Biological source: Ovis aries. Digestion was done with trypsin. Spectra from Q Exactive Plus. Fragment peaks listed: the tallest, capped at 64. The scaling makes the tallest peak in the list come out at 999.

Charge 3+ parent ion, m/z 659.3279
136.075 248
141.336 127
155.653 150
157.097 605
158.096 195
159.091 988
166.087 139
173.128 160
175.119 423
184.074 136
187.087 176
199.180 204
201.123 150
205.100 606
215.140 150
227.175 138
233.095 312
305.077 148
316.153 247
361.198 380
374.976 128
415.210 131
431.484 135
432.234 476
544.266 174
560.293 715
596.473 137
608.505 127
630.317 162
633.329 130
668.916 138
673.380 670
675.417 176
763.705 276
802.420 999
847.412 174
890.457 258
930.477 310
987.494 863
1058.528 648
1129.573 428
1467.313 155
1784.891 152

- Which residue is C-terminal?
  Arginine, i.e. R.

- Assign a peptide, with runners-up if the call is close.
  * TMLDSLWAAGQELQAWR (very strong, 99%)

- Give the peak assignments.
  y(1) 175.12, y(2) 361.20, y(3) 432.23, y(4) 560.29, y(5) 673.38, y(6) 802.42, y(7) 930.48, y(8) 987.49, y(9) 1058.53, y(10) 1129.57, y(14)^3 544.27, b(2) 233.10, y(3)-NH3 415.21, a(2) 205.10, int. SL-CO 173.13, int. SL 201.12, imm(W) 159.09